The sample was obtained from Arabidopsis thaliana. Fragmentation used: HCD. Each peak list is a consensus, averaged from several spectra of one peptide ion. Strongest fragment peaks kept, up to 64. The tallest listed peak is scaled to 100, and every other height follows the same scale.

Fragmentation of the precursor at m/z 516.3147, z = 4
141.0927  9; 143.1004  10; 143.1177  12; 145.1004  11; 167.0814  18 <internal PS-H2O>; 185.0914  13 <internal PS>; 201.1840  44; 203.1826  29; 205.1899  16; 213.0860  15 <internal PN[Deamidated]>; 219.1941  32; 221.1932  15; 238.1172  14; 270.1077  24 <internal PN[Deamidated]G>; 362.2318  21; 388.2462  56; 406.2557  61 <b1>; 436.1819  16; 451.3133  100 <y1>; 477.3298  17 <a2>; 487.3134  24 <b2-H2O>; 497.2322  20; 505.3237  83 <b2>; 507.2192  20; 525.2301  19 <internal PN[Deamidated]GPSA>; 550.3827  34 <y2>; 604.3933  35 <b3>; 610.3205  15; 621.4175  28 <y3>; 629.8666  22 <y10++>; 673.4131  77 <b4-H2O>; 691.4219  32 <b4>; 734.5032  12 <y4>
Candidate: [iTRAQ8plex]-TVVSIPN[Deamidated]GPSALAVK[iTRAQ8plex]
Reliability: firm, 99%
PTMs: an iTRAQ 8-plex tag on the N-terminus, deamidation on N7 and an iTRAQ 8-plex tag on K15; Share of listed intensity explained: 64%; Cleavages seen: 9 of 14; Residues the ladder does not order: P6-A11